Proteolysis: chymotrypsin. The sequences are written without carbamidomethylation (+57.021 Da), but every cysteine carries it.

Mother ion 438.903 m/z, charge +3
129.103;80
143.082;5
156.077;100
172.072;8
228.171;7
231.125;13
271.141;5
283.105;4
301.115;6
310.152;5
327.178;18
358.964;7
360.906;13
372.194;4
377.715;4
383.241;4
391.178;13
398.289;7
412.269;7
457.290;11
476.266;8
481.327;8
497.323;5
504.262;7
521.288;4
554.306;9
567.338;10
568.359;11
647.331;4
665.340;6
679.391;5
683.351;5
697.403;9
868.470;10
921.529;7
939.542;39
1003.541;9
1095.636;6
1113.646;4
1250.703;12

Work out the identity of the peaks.
156.077,y1
327.178,b3-CH4SO
391.178,b3
568.359,b5-CH4SO
868.470,b8-CH4SO
697.403,b6-CH4SO
554.306,y5
476.266,a4
398.289,internal RIK
504.262,b4
301.115,internal EGN
1095.636,b10-CH4SO
665.340,y6-H2O
683.351,y6
271.141,internal GNV
383.241,y3
283.105,internal EGN-H2O

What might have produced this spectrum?
SM[+15.9949]RIKEGNVKH
Match confidence: firm, 99%

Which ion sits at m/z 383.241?
m/z 383.241 represents y3, namely the last 3 residues (VKH), charge 1+.